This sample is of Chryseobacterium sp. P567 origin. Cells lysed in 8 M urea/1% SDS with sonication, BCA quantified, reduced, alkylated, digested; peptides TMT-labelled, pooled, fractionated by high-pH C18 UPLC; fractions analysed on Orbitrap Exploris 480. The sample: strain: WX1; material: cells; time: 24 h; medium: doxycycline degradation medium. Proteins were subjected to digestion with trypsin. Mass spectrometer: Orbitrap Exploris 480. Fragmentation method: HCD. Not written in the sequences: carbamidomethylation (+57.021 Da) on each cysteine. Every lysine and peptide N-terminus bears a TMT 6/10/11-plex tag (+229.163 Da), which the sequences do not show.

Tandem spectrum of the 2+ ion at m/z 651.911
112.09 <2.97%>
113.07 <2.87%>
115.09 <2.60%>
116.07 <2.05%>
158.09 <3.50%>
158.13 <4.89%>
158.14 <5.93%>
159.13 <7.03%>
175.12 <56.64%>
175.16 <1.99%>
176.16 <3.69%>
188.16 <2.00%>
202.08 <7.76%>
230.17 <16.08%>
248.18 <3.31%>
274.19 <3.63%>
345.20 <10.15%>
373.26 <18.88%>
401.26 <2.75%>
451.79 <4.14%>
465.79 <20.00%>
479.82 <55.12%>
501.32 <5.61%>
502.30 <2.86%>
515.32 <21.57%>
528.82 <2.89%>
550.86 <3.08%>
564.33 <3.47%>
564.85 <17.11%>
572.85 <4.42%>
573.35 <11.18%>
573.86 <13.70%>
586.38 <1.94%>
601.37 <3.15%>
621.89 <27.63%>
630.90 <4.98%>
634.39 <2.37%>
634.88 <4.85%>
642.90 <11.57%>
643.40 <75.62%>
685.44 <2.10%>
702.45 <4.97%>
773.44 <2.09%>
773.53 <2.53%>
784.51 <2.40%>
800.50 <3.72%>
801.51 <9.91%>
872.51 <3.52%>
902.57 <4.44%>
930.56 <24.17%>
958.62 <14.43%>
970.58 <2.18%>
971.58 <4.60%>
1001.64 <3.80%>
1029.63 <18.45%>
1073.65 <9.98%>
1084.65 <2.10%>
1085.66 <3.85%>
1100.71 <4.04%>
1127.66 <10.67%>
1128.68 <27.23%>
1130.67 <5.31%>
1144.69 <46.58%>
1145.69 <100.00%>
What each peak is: 175.12 is y1 | 274.19 is y2 | 373.26 is y3 | 502.30 is y4 | 601.37 is y5 | 958.62 is y6 | 479.82 is y6 2+ | 345.20 is b1 | 702.45 is b2 | 930.56 is b4 | 465.79 is b4 2+ | 1029.63 is b5 | 515.32 is b5 2+ | 564.85 is b6 2+ | 158.09 is y1-NH3 | 773.53 is a3 | 902.57 is a4 | 1001.64 is a5 | 642.90 is p-H2O 2+ | 643.40 is p-NH3 2+ | 586.38 is internal KVE | 685.44 is internal KVEV | 112.09 is R-NH3 immonium | 230.17 is intact tag
Best hit: DKVEVVR
ID confidence: 99%
Competing matches: none close
Mods: only the fixed ones; Explained intensity: 51%; Cleavages seen: 6 of 6; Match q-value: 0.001; Measured neutral mass: 1301.807 Da